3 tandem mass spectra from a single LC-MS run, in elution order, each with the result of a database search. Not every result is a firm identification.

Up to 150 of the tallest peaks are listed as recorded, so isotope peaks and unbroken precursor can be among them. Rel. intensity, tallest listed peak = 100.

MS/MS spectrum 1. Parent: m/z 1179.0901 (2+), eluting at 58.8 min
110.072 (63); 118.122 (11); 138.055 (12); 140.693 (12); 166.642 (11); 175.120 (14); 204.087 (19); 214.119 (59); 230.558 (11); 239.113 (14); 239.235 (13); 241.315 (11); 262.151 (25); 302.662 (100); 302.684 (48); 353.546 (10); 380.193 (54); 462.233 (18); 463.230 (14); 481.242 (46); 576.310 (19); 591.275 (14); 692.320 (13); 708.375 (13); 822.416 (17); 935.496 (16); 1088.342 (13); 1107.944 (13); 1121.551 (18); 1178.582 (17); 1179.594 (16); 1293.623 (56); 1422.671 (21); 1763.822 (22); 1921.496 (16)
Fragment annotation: 175.12 -> y1 +R; 262.15 -> y2 +S; 462.23 -> y4 +AE; 380.19 -> b3 +LEH; 481.24 -> b4 +T; 708.38 -> b6 +IN; 822.42 -> b7 +N; 935.50 -> b8 +L; 463.23 -> b4-18; 576.31 -> b5-18; 1178.58 -> parent^2; 110.07 -> immonium H
Interpretation: LEHTINNLDNVVENTTSAESR via the M+1 peak, probability 70% / LEHTINNLDN[Deamidated]VVENTTSAESR, probability 10% / LEHTINNLDNVVEN[Deamidated]TTSAESR, probability 5%

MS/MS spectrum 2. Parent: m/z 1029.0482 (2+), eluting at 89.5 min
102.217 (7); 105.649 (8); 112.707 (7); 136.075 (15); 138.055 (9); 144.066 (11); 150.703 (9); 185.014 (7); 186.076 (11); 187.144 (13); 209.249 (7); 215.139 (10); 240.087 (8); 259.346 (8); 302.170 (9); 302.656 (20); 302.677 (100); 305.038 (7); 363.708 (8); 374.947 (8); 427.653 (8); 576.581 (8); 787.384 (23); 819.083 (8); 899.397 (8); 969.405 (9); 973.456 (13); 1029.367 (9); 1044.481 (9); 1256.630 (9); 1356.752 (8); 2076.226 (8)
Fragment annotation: 973.46 -> y9; 1044.48 -> y10 +A; 1256.63 -> y12 +VI; 302.17 -> b3 +STI
Interpretation: STIIAGSGIVIAPDADLADEK via the M+1 peak, probability 60%

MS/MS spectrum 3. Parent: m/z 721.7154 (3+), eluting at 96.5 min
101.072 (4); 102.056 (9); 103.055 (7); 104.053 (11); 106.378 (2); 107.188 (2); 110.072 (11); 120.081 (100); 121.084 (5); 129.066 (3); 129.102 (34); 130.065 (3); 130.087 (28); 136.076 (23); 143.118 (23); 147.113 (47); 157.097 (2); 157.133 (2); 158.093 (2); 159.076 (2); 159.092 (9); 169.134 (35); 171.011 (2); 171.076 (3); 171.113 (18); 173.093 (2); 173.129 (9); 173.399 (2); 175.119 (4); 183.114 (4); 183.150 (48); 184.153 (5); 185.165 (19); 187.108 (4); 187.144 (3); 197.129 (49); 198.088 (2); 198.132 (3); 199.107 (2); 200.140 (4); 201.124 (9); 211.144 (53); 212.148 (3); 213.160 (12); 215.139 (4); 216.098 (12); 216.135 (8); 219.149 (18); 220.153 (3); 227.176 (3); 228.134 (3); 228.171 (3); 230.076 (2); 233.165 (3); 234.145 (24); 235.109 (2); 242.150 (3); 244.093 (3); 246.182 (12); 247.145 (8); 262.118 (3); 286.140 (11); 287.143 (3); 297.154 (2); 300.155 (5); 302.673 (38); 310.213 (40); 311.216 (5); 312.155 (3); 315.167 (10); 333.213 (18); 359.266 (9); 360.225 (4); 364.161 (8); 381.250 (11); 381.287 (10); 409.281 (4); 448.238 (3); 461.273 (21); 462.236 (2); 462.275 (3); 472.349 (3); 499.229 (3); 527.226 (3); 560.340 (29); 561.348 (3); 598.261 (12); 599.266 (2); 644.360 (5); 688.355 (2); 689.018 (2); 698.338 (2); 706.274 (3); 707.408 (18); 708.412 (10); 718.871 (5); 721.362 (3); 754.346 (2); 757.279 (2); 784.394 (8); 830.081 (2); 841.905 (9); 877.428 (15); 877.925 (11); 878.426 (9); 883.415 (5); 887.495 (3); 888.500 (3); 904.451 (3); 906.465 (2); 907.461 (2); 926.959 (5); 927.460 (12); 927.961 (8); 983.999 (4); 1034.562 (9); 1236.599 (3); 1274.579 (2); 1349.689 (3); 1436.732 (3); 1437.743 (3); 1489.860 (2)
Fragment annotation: 147.11 -> y1 +K; 234.15 -> y2 +S; 333.21 -> y3 +V; 448.24 -> y4 +D; 644.36 -> y6 +PV; 887.50 -> y8 +SR; 1034.56 -> y9 +F; 1436.73 -> y13; 718.87 -> y13^2; 784.39 -> y14^2 +M; 841.91 -> y15^2 +D; 877.43 -> y16^2 +A; 926.96 -> y17^2 +V; 688.36 -> y19^3 +PL; 197.13 -> b2 +VP; 310.21 -> b3 +L; 409.28 -> b4 +V; 129.10 -> y1-18; 130.09 -> y1-17; 216.14 -> y2-18; 169.13 -> a2; 381.29 -> a4; 286.14 -> internal-VAD; 312.16 -> internal-PVD; 381.25 -> internal-PLVA; 104.05 -> immonium M; 120.08 -> immonium F; 121.08 -> immonium F isotope; 198.13 -> b2 isotope; 287.14 -> internal-VAD isotope; 311.22 -> b3 isotope; 877.93 -> y16^2 isotope; 878.43 -> y16^2 2nd isotope; 888.50 -> y8 isotope; 927.46 -> y17^2 isotope; 927.96 -> y17^2 2nd isotope; 1437.74 -> y13 isotope
Interpretation: VPLVADMSSDIFSRPVDVSK via the M+1 peak, probability 99%
Modifications: none | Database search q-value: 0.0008 | Stretches of unproven order: S8-I11, S13-R14, P15-V16

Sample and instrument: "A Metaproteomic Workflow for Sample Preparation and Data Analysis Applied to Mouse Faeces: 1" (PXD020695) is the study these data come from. Faecal microbial cells extracted in phosphate/Tween buffer, SDS lysis with bead beating, acetone/methanol precipitation, LysC/trypsin digestion, C18 StageTips; EASY-nLC 1200 with 20 cm C18 column, 113 min gradient, Q Exactive HF top-12 DDA with HCD. Experimental condition: organism: mouse gut metagenome; material: faeces. Proteins were digested with trypsin. Note that the data were acquired on Q Exactive HF with HCD fragmentation.